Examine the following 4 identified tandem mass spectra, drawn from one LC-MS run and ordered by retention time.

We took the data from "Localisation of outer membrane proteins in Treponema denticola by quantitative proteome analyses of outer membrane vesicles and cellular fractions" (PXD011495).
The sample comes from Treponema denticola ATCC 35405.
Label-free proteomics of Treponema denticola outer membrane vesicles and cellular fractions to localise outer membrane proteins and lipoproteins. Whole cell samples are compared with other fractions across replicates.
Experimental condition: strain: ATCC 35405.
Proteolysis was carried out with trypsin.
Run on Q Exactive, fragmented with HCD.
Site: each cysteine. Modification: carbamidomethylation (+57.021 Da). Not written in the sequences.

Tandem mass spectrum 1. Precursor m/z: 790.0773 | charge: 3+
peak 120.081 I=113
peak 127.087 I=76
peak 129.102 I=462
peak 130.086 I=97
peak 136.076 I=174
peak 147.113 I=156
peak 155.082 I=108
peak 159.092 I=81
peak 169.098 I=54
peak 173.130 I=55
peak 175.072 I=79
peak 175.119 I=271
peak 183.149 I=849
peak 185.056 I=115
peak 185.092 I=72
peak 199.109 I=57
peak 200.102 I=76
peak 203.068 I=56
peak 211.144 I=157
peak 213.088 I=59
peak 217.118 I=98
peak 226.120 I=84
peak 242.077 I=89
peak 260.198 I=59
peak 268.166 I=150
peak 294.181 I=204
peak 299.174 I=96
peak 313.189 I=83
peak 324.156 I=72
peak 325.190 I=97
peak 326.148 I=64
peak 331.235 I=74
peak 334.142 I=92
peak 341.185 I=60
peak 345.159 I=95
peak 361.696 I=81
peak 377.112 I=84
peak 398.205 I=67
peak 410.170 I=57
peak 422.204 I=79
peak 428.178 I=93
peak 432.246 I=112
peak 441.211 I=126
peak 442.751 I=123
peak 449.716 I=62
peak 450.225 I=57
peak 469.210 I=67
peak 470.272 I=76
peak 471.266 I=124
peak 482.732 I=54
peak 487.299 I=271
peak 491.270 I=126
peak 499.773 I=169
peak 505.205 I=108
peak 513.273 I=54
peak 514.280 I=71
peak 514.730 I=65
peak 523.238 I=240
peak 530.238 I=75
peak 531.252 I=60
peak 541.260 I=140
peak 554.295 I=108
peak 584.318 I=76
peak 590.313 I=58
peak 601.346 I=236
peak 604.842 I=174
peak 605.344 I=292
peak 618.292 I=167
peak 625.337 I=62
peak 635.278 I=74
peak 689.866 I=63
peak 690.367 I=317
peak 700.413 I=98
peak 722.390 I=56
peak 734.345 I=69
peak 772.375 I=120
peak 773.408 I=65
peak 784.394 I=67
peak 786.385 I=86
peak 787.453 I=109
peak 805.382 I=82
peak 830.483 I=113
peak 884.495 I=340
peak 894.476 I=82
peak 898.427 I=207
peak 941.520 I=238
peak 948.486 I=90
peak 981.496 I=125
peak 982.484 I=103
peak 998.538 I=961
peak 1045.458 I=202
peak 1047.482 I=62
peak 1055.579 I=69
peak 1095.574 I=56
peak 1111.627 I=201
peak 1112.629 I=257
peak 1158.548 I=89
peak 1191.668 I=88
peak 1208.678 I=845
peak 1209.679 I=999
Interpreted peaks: {"y1 +R": 175.12, "y4 +PSK": 487.30, "y5 +N": 601.35, "y6 +V": 700.41, "y7 +S": 787.45, "y8 +P": 884.50, "y8^2": 442.75, "y9 +G": 941.52, "y9^2": 471.27, "y10 +G": 998.54, "y10^2": 499.77, "y11 +I": 1111.63, "y12 +P": 1208.68, "y12^2": 604.84, "b2 +DS": 203.07, "b5 +GPA": 428.18, "b6 +L": 541.26, "b8 +KD": 784.39, "b9 +N": 898.43, "b9^2": 449.72, "b10 +M[Oxidation]": 1045.46, "b10^2": 523.24, "b11 +I": 1158.55, "y4-17": 470.27, "y5-17": 584.32, "y12-17": 1191.67, "b2-18": 185.06, "b3-18": 242.08, "b5-18": 410.17, "b9-17^2": 441.21, "b10-17^2": 514.73, "a2": 175.07, "internal GP-28": 127.09, "internal GP": 155.08, "internal PA": 169.10, "internal IP-28": 183.15, "internal PS": 185.09, "internal IP": 211.14, "internal GPA": 226.12, "internal PIG": 268.17, "internal PSK": 313.19, "internal PIGG": 325.19, "internal GPSV": 341.19, "internal DNM[Oxidation]": 377.11, "internal PSVN": 398.21, "internal KDNM[Oxidation]": 505.21, "y12^2 iso1": 605.34, "y11 iso1": 1112.63, "y12 iso1": 1209.68}
Sequences that fit:
- DSGPALKDNM[Oxidation]IPIGGPSVNPSKR with an M+2 precursor, probability 99%
Explained intensity: 66% | Protein: V-type ATP synthase beta chain (atpB, Q73M29) | Observed mass: 2367.210 Da (M+2 peak)

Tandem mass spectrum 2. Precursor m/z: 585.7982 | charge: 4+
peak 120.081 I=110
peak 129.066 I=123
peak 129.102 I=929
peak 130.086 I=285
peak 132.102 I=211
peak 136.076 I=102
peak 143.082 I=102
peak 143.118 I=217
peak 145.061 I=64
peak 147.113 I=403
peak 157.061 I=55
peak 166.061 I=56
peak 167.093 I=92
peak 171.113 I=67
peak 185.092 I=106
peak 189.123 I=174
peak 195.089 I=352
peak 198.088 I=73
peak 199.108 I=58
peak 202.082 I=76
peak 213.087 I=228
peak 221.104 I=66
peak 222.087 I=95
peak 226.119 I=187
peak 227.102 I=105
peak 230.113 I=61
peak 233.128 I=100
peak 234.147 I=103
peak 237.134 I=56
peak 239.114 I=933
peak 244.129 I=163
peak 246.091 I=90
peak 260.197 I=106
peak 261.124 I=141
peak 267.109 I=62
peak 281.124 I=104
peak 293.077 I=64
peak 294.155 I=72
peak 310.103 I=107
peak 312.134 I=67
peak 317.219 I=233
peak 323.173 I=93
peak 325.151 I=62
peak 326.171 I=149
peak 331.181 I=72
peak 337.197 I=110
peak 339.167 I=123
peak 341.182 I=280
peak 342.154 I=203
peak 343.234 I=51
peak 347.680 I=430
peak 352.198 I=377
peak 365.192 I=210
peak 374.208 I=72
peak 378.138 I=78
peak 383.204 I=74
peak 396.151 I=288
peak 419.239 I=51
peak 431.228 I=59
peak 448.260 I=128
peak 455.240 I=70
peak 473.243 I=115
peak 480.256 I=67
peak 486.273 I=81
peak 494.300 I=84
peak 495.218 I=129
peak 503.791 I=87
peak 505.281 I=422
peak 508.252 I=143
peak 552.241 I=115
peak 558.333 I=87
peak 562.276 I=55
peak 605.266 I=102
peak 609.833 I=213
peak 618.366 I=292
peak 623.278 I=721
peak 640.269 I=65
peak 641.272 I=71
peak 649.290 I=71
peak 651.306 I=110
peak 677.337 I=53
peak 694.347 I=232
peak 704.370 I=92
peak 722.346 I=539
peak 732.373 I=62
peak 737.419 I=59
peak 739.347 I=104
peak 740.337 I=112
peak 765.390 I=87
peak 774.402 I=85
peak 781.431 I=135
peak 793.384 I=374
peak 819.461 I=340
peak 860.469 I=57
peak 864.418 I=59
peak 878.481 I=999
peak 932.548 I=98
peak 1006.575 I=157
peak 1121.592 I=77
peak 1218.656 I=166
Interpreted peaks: {"y1 +K": 147.11, "y2 +L": 260.20, "y3 +G": 317.22, "y4 +M": 448.26, "y5 +G": 505.28, "y6 +L": 618.37, "y7 +Y": 781.43, "y8 +P": 878.48, "y9 +K": 1006.58, "y9^2": 503.79, "y11 +PD": 1218.66, "y11^2": 609.83, "y15^2": 774.40, "b2 +AG": 129.07, "b4 +VH": 365.19, "b5 +E[Methyl]": 508.25, "b6 +D": 623.28, "b7 +V": 722.35, "b8 +A": 793.38, "b9 +A": 864.42, "y1-18": 129.10, "y1-17": 130.09, "y4-17": 431.23, "y15-18^2": 765.39, "b6-18": 605.27, "a4": 337.20, "a5": 480.26, "internal GMG": 246.09, "internal GVH": 294.16, "internal PDK": 341.18, "internal PYL": 374.21, "internal HE[Methyl]D-18": 378.14, "internal HE[Methyl]D": 396.15, "internal VHE[Methyl]D": 495.22, "Imm-Y": 136.08}
Sequences that fit:
- AGVHE[Methyl]DVAAGSNPDKPYLGMGLK, probability 90%
Explained intensity: 50% | Protein: Major outer sheath protein (TDE_0405, F7IWF6) | Observed mass: 2339.164 Da

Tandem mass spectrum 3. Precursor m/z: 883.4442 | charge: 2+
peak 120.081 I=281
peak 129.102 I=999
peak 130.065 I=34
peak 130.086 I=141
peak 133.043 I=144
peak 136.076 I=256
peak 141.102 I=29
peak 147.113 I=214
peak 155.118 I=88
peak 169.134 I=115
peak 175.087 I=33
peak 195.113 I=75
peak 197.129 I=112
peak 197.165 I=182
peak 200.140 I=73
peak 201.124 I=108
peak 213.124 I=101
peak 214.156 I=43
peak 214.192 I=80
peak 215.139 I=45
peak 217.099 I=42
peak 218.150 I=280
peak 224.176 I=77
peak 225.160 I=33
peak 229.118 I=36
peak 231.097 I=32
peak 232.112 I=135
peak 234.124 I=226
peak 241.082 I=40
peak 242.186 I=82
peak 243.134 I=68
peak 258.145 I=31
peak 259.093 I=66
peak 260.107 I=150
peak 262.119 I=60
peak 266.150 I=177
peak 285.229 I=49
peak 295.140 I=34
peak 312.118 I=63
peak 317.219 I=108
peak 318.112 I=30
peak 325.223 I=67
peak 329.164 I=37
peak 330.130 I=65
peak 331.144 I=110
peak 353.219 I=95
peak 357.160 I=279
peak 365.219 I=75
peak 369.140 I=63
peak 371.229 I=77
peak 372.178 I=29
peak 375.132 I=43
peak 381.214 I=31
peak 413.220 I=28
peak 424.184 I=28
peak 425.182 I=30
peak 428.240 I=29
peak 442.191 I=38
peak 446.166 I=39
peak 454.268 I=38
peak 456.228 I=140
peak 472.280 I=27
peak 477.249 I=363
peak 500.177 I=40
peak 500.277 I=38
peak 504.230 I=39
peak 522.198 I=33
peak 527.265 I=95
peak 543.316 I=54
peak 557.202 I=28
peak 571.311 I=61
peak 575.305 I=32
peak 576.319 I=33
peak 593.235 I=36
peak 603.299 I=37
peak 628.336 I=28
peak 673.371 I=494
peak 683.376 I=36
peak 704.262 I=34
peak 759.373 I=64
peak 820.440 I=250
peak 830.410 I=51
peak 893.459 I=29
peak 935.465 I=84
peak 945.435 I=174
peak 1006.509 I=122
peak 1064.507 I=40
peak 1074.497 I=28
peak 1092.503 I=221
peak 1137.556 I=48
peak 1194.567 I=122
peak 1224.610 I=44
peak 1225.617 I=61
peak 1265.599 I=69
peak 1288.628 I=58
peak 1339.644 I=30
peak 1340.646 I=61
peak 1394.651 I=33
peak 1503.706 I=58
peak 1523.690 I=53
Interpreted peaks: {"y1 +K": 147.11, "y2 +A": 218.15, "y3 +V": 317.22, "y4 +C": 477.25, "y5 +V": 576.32, "y6 +P": 673.37, "y7 +F": 820.44, "y8 +D": 935.47, "y9 +A": 1006.51, "y10 +M": 1137.56, "y11 +G": 1194.57, "y12 +A": 1265.60, "y13 +E": 1394.65, "y14 +E": 1523.69, "b2 +KI": 242.19, "b3 +E": 371.23, "b4 +E": 500.28, "b5 +A": 571.31, "b6 +G": 628.34, "b7 +M": 759.37, "b8 +A": 830.41, "b9 +D": 945.44, "b10 +F": 1092.50, "b12 +PV": 1288.63, "y1-18": 129.10, "y1-17": 130.09, "y2-18": 200.14, "y2-17": 201.12, "b2-18": 224.18, "b2-17": 225.16, "b3-18": 353.22, "b10-18": 1074.50, "a2": 214.19, "a4": 472.28, "a5": 543.32, "a10": 1064.51, "internal PV-28": 169.13, "internal PV": 197.13, "internal IE-28": 215.14, "internal EE-28": 231.10, "internal VC-28": 232.11, "internal EE-18": 241.08, "internal IE": 243.13, "internal EE": 259.09, "internal VC": 260.11, "internal EEA-18": 312.12, "internal MAD": 318.11, "internal EEA": 330.13, "internal CVA": 331.14, "internal PVC": 357.16, "internal IEE": 372.18, "internal GMAD": 375.13, "internal PVCV": 456.23, "internal FPVC": 504.23, "internal PVCVA": 527.27, "Imm-F": 120.08, "Imm-C(cam)": 133.04}
Sequences that fit:
- KIEEAGMADFPVCVAK with an M+1 precursor, probability 90%
Explained intensity: 73% | Protein: Formate--tetrahydrofolate ligase (fhs, Q73RR6) | Observed mass: 1764.874 Da (M+1 peak)

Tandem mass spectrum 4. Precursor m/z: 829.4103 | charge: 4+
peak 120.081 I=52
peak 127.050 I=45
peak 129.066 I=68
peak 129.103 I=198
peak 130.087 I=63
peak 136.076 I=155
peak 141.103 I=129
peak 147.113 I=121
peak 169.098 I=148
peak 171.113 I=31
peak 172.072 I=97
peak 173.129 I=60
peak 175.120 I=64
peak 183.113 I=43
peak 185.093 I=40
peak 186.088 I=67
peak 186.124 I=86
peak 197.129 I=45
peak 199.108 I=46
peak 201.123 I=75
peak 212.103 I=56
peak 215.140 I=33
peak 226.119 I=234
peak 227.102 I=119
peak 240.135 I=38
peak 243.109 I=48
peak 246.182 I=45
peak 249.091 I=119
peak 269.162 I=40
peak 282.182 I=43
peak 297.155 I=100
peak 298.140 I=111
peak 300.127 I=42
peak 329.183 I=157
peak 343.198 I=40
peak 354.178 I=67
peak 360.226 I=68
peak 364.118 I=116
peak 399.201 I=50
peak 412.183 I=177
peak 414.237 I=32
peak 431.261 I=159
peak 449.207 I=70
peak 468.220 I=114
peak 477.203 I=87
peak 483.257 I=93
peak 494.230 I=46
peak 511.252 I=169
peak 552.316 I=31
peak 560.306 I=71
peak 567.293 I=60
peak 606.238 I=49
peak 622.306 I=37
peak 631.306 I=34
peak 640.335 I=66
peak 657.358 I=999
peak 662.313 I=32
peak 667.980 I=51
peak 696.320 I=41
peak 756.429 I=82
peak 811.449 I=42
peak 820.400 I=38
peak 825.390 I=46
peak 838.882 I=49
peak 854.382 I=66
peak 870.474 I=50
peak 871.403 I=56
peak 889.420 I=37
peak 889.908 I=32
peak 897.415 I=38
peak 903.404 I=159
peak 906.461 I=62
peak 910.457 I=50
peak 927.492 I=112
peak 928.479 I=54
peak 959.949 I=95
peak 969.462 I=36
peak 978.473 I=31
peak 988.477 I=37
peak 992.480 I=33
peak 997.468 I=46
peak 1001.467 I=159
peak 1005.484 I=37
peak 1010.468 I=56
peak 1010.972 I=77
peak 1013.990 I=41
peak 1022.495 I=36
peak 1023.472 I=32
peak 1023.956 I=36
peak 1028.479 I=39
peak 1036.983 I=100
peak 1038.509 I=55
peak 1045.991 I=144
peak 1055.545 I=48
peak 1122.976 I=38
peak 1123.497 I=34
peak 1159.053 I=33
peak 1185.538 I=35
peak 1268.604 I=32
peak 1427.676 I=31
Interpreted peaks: {"y1 +K": 147.11, "y2 +V": 246.18, "y3 +N": 360.23, "y4 +A": 431.26, "y5 +E": 560.31, "y6 +P": 657.36, "y6^2": 329.18, "y7 +V": 756.43, "y8 +N": 870.47, "y9 +G": 927.49, "y11 +GA": 1055.55, "b2 +M[Oxidation]T": 249.09, "b3 +D": 364.12, "b4 +I": 477.20, "b5 +E": 606.24, "b7 +KY": 897.42, "b7^2": 449.21, "b14^2": 838.88, "b15^2 +E": 903.40, "b16^2 +I": 959.95, "b17^2 +T": 1010.47, "b18^2 +A": 1045.99, "b29^3": 1023.47, "y1-18": 129.10, "y1-17": 130.09, "y3-17": 343.20, "y4-17": 414.24, "y6-17": 640.34, "y9-17": 910.46, "b2-64": 185.09, "b17-18^2": 1001.47, "b18-18^2": 1036.98, "b22-17^2": 1185.54, "internal AG": 129.07, "internal AP-28": 141.10, "internal AP": 169.10, "internal GN": 172.07, "internal AN": 186.09, "internal VP": 197.13, "internal PE-28": 199.11, "internal IT": 215.14, "internal PAG": 226.12, "internal PE": 227.10, "internal APA": 240.14, "internal QN": 243.11, "internal APAG": 297.16, "internal PEA": 298.14, "internal PAGAG": 354.18, "internal PEAN": 412.18, "internal PAGAGN": 468.22, "internal PEANV": 511.25, "Imm-Y": 136.08, "b17^2 iso1": 1010.97}
Sequences that fit:
- M[Oxidation]TDIEKYSAELQNHEITAPAGAGNVPEANVK with an M+1 precursor, probability 99%
Explained intensity: 73% | Protein: Glycine reductase complex protein GrdC (grdC, Q73R51) | Observed mass: 3313.612 Da (M+1 peak)